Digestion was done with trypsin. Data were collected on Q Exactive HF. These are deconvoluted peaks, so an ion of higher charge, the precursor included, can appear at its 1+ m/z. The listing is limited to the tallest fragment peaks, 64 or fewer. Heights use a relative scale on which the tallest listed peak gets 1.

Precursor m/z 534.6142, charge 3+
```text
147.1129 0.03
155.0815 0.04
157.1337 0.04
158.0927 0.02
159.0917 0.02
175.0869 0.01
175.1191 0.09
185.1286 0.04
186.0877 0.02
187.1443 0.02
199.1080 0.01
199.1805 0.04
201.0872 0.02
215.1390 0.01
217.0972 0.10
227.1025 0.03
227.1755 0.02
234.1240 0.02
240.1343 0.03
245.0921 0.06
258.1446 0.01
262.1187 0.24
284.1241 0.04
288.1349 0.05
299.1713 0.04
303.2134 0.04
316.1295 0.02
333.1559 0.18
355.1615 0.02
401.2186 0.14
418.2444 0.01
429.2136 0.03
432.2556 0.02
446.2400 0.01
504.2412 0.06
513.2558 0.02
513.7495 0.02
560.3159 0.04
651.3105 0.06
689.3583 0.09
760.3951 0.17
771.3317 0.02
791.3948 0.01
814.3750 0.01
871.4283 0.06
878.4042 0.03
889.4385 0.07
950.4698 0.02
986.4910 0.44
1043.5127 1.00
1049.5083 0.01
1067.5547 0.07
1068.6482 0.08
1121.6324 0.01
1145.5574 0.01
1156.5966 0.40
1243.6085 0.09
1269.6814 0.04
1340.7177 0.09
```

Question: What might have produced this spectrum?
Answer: FNALIGPEAEQEKR (prob. 0.99)

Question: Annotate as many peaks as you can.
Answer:
m/z 155.08: internal-GP
m/z 157.13: internal-AL-CO
m/z 158.09: y1-NH3+
m/z 175.12: y1+
m/z 185.13: internal-AL
m/z 186.09: internal-NA
m/z 199.11: internal-PE-CO
m/z 199.18: internal-LI-CO
m/z 201.09: internal-EA
m/z 227.10: internal-PE
m/z 227.18: internal-LI
m/z 234.12: a2+
m/z 240.13: internal-EK-H2O
m/z 245.09: b2-NH3+
m/z 258.14: internal-EK
m/z 262.12: b2+
m/z 284.12: internal-GPE
m/z 299.17: internal-NAL
m/z 303.21: y2+
m/z 316.13: b3-NH3+
m/z 333.16: b3+
m/z 355.16: internal-GPEA
m/z 418.24: a4+
m/z 429.21: b4-NH3+
m/z 432.26: y3+
m/z 446.24: b4+
m/z 513.26: y9-H2O++
m/z 513.75: y9-NH3++
m/z 560.32: y4+
m/z 689.36: y5+
m/z 760.40: y6+
m/z 871.43: y7-H2O+
m/z 889.44: y7+
m/z 986.49: y8+
m/z 1043.51: y9+
m/z 1156.60: y10+
m/z 1269.68: y11+
m/z 1340.72: y12+